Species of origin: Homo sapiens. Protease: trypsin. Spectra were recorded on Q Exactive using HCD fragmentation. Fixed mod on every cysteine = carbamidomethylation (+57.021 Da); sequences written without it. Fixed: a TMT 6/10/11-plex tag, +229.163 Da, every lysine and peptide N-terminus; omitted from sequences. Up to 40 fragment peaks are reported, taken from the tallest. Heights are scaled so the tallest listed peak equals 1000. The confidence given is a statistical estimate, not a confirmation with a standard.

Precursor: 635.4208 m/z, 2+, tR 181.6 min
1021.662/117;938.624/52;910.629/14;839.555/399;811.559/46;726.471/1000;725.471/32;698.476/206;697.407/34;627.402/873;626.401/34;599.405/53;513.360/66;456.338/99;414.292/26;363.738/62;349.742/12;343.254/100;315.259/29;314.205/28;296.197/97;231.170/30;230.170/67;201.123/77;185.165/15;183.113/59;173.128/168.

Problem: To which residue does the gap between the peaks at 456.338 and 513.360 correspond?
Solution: Here the gap is 57.022, a match for glycine (G) with its residue mass of 57.021.

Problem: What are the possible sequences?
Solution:
* LLGNVLVTVL (0.99)

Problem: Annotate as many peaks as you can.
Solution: 231.170 y2, 343.254 b1, 456.338 b2, 513.360 b3, 627.402 b4, 726.471 b5, 839.555 b6, 938.624 b7, 314.205 y3-18, 1021.662 b8-18, 315.259 a1, 599.405 a4, 698.476 a5, 811.559 a6, 910.629 a7, 173.128 internal-VT-28, 183.113 internal-VT-18, 201.123 internal-VT, 230.170 cleaved tag

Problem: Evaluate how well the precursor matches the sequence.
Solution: The theoretical m/z is 635.4208, which gives an error of 0.0 ppm.

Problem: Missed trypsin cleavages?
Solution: There are none.